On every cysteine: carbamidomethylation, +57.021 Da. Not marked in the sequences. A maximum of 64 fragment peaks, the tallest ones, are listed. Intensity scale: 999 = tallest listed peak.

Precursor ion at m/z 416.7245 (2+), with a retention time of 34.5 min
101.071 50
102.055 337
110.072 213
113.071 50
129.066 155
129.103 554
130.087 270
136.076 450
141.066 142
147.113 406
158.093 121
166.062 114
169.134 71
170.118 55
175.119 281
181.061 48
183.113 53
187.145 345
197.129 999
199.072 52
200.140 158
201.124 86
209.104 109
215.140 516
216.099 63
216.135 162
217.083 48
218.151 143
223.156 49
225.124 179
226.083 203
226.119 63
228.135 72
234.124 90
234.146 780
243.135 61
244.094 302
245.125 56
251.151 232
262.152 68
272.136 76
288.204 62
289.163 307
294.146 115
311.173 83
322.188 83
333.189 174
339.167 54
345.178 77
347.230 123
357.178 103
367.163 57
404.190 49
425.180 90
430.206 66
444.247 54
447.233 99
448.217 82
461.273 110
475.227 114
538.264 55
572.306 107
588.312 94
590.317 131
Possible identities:
* ELENISK (moderate, 70%)
* EIENISK (very weak, 25%)
These differ only by I and L, which have the same mass.
Neutral mass: 831.434 Da
Annotation under the best match:
y2: 234.146
y1-H2O: 129.103
a2: 215.140
y1: 147.113
a1: 102.055
y1-NH3: 130.087
b2-H2O: 225.124
y2-H2O: 216.135
y5: 590.317
y3: 347.230
y4: 461.273
y5-H2O: 572.306
LEN internal: 357.178
b2: 243.135
y4-NH3: 444.247
LEN-H2O internal: 339.167
Likely co-fragmented peptide: IHATDYTNASR [z=3] - y1 175.119, b2 251.151, y2 262.152, b3 322.188, y3 333.189, y4 447.233, b5 538.264

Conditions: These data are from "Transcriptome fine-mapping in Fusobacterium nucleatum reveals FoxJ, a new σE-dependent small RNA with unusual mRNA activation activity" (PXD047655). Organism(s): Fusobacterium nucleatum subsp. nucleatum ATCC 23726. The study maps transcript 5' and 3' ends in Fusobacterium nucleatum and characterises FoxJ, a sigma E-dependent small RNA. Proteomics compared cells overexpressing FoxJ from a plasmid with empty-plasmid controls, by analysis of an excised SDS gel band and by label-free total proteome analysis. Sample details: strain: ATCC 23726; material: cells; genome: NZ_CP028109.1. Peptides were produced with trypsin as the protease. Spectra were recorded on Orbitrap Fusion using HCD fragmentation.